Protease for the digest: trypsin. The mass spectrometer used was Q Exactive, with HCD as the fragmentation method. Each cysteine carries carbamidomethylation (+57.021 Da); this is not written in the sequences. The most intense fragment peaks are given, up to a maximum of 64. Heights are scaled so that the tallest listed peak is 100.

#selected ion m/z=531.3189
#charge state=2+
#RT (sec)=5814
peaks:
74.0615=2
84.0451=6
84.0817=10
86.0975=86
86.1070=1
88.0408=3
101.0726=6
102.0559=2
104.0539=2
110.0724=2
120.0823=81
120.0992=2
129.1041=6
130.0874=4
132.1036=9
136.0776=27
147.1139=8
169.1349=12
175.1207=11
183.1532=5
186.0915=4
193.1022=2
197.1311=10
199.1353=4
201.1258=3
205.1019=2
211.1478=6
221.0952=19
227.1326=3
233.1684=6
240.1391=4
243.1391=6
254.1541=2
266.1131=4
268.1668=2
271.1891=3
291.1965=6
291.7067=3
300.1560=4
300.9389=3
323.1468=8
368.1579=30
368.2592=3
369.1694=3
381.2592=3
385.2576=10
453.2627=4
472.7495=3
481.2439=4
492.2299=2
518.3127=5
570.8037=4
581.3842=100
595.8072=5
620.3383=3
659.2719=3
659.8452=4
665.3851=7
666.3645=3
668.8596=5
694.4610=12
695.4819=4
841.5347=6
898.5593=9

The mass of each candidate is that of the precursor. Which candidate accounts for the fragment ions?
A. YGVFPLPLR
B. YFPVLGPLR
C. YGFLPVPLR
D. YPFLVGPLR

Option C. b and y ions matched in the spectrum: 5 for A, 4 for B, 10 for C and 4 for D.

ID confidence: 99%
Matched peaks: 86.0975 (immonium L/I), 120.0823 (immonium F), 136.0776 (immonium Y), 169.1349 (internal-PV-CO), 175.1207 (y1), 193.1022 (a2), 197.1311 (internal-PV), 211.1478 (internal-LP), 221.0952 (b2), 291.1965 (y5²⁺), 368.1579 (b3), 385.2576 (y3), 481.2439 (b4), 581.3842 (y5), 694.4610 (y6), 841.5347 (y7), 898.5593 (y8)